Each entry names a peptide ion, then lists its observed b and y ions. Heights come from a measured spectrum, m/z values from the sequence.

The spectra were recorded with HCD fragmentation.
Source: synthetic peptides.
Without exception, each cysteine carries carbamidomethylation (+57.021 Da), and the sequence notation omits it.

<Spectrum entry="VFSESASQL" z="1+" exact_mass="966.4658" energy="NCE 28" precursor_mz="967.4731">
<mz>247.144 260.160 334.176 347.193 418.230 463.219 505.262 550.251 621.288 634.304 708.320 721.336 836.378</mz>
<relInt>489 531 448 635 114 489 416 395 999 187 333 406 593</relInt>
<assignment>"b2" "y2" "b3" "y3" "y4" "b4" "y5" "b5" "b6" "y6" "b7" "y7" "b8"</assignment>
</Spectrum>

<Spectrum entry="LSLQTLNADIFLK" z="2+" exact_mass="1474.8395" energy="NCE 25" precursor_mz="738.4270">
<mz>147.113 201.123 260.197 314.207 407.265 442.266 520.349 543.314 581.827 635.376 638.369 656.398 681.885 706.413 770.441 820.456 841.478 933.540 956.505 1034.588 1069.589 1162.647 1216.657 1275.731 1329.741 1362.763</mz>
<relInt>120 170 140 60 260 210 100 130 220 130 380 70 40 210 30 619 20 480 40 999 50 340 40 90 30 50</relInt>
<assignment>"y1" "b2" "y2" "b3" "y3" "b4" "y4" "b5" "y10²⁺" "y5" "y11²⁺" "b6" "y12²⁺" "y6" "b7" "y7" "b8" "y8" "b9" "y9" "b10" "y10" "b11" "y11" "b12" "y12"</assignment>
</Spectrum>

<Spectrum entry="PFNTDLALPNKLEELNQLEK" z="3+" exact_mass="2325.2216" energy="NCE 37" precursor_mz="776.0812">
<mz>147.113 245.128 259.153 276.155 316.174 359.171 389.239 460.219 517.298 575.246 622.348 631.341 679.370 688.330 727.388 727.896 744.425 759.367 784.438 791.909 819.957 872.451 873.468 876.499 905.473 934.012 969.504 1002.510 1041.557 1083.547 1115.092 1115.594 1211.642 1243.689 1357.732 1454.785 1567.869 1638.906</mz>
<relInt>410 999 50 380 10 799 380 280 210 789 130 480 60 250 180 380 390 330 90 20 30 110 440 50 20 20 60 639 50 10 40 529 20 150 90 619 70 40</relInt>
<assignment>"y1" "b2" "y4²⁺" "y2" "y5²⁺" "b3" "y3" "b4" "y4" "b5" "y10²⁺" "y5" "y11²⁺" "b6" "b13²⁺" "y12²⁺" "y6" "b7" "y13²⁺" "b14²⁺" "y14²⁺" "b8" "y7" "y15²⁺" "b16²⁺" "y16²⁺" "b9" "y8" "y18²⁺" "b10" "y19²⁺" "y9" "b11" "y10" "y11" "y12" "y13" "y14"</assignment>
</Spectrum>

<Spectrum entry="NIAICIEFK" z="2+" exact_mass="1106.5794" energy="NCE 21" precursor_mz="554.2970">
<mz>147.113 228.134 294.181 299.171 412.255 423.224 440.733 497.276 536.308 696.339 809.423 880.460</mz>
<relInt>10 420 30 140 40 20 20 40 20 150 230 999</relInt>
<assignment>"y1" "b2" "y2" "b3" "b4" "y3" "y7²⁺" "y8²⁺" "y4" "y5" "y6" "y7"</assignment>
</Spectrum>

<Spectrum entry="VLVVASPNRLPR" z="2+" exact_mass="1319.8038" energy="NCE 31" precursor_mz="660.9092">
<mz>175.119 213.160 272.172 312.228 385.256 411.297 420.246 505.299 554.833 569.366 611.375 752.453 839.485 910.522 936.562 1009.590 1049.647 1146.699</mz>
<relInt>535 999 321 654 143 143 166 119 309 59 214 143 178 202 107 155 155 155</relInt>
<assignment>"y1" "b2" "y2" "b3" "y3" "b4" "y7²⁺" "y9²⁺" "y10²⁺" "b6" "y11²⁺" "y6" "y7" "y8" "b9" "y9" "b10" "b11"</assignment>
</Spectrum>

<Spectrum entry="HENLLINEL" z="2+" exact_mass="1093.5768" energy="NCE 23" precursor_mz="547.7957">
<mz>132.102 261.145 267.109 304.164 360.706 375.187 381.152 417.727 482.248 488.271 494.236 601.356 607.320 720.404 834.447 963.489</mz>
<relInt>150 100 30 80 150 260 30 90 400 70 210 10 859 999 509 350</relInt>
<assignment>"y1" "y2" "b2" "b5²⁺" "b6²⁺" "y3" "b3" "b7²⁺" "b8²⁺" "y4" "b4" "y5" "b5" "b6" "b7" "b8"</assignment>
</Spectrum>

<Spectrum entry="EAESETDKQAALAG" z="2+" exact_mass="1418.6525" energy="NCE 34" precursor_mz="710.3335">
<mz>147.076 201.087 260.160 330.130 331.198 417.162 509.720 530.293 545.238 546.204 580.757 637.299 647.252 658.388 762.279 773.415 874.463 890.374 1018.432 1089.469 1160.507 1219.580 1273.591</mz>
<relInt>999 969 300 360 40 130 250 20 390 120 120 20 80 60 150 60 100 220 230 320 649 30 40</relInt>
<assignment>"y2" "b2" "y3" "b3" "y4" "b4" "b9²⁺" "y6" "b10²⁺" "b5" "b11²⁺" "b12²⁺" "b6" "y7" "b7" "y8" "y9" "b8" "b9" "b10" "b11" "y12" "b12"</assignment>
</Spectrum>

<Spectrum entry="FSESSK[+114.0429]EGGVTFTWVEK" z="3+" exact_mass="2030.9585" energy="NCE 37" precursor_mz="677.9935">
<mz>147.113 235.108 276.155 375.224 561.303 612.281 662.351 791.399 809.419 909.395 910.467 1009.535 1023.438 1066.557 1123.578 1252.621</mz>
<relInt>470 539 689 709 689 40 999 110 639 50 759 80 60 170 490 340</relInt>
<assignment>"y1" "b2" "y2" "y3" "y4" "b11²⁺" "y5" "y13²⁺" "y6" "b7" "y7" "y8" "b9" "y9" "y10" "y11"</assignment>
</Spectrum>

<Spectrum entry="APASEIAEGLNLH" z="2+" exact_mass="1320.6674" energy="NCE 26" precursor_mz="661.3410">
<mz>156.077 169.097 240.134 269.161 327.166 383.204 456.209 498.261 541.777 553.309 569.293 625.822 682.352 753.389 769.373 866.473 995.516 1082.548 1153.585 1166.605</mz>
<relInt>819 699 340 200 150 190 440 220 809 519 340 779 380 909 150 699 250 999 450 210</relInt>
<assignment>"y1" "b2" "b3" "y2" "b4" "y3" "b5" "y9²⁺" "y10²⁺" "y5" "b6" "y12²⁺" "y6" "y7" "b8" "y8" "y9" "y10" "y11" "b12"</assignment>
</Spectrum>

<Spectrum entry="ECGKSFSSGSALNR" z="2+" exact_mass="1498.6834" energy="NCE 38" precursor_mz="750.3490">
<mz>175.119 289.162 290.081 347.102 402.246 473.283 475.197 560.315 562.229 577.302 605.812 617.337 663.293 685.828 704.369 709.297 791.401 938.469 1025.501 1153.596 1210.617</mz>
<relInt>180 70 110 20 40 60 20 50 60 40 20 170 20 40 270 20 539 509 999 50 190</relInt>
<assignment>"y1" "y2" "b2" "b3" "y3" "y4" "b4" "y5" "b5" "y11²⁺" "y12²⁺" "y6" "b13²⁺" "y13²⁺" "y7" "b6" "y8" "y9" "y10" "y11" "y12"</assignment>
</Spectrum>

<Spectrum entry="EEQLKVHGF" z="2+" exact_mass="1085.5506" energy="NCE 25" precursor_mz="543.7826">
<mz>223.108 259.092 360.167 387.151 414.740 432.732 459.235 461.243 479.261 500.235 587.330 700.414 727.398 828.473 864.457</mz>
<relInt>714 428 714 428 856 856 428 856 571 143 999 856 285 571 285</relInt>
<assignment>"y2" "b2" "y3" "b3" "y7²⁺" "b7²⁺" "y4" "b8²⁺" "y8²⁺" "b4" "y5" "y6" "b6" "y7" "b7"</assignment>
</Spectrum>